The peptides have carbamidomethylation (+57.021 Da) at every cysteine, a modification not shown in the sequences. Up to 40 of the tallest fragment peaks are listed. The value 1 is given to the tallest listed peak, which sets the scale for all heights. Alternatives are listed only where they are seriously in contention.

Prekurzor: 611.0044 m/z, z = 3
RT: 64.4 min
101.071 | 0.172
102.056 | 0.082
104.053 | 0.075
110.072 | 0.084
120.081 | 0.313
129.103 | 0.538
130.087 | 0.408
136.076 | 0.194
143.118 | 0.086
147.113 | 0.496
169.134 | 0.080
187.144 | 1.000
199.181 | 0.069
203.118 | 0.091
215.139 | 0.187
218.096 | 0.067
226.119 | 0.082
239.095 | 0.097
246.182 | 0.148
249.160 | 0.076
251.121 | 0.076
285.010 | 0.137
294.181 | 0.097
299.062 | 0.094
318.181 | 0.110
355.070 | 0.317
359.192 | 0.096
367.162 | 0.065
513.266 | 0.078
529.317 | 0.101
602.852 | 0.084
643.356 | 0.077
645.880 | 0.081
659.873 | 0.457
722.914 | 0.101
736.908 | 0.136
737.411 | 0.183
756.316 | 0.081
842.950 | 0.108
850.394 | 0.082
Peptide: YIRNRIIQFNPGPDK (90%)
Formula: C83H131N25O22; Calculated mass: 1829.9901 Da; Explained intensity: 51%; Precursor neutral mass: 1829.991 Da; Order not fixed by the main ion series: Y1-Q8, P11-G12, P13-D14
Fragment matches:
- 147.113: y_1
- 359.192: y_3
- 513.266: y_5
- 529.317: b_8++
- 602.852: b_9++
- 659.873: b_10++
- 736.908: b_12++
- 842.950: b_14++
- 129.103: y_1-H2O
- 130.087: y_1-NH3
- 249.160: a_2
- 367.162: int(PGPD)
- 101.071: imm. Q
- 120.081: imm. F
- 136.076: imm. Y
- 737.411: b_12++ M+1

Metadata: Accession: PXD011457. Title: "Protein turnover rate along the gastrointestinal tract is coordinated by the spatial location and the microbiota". Sample species: Mus musculus. Sample conditions: fraction: SAX fraction pH 11. The sample was digested using trypsin. Ion dissociation was performed by HCD.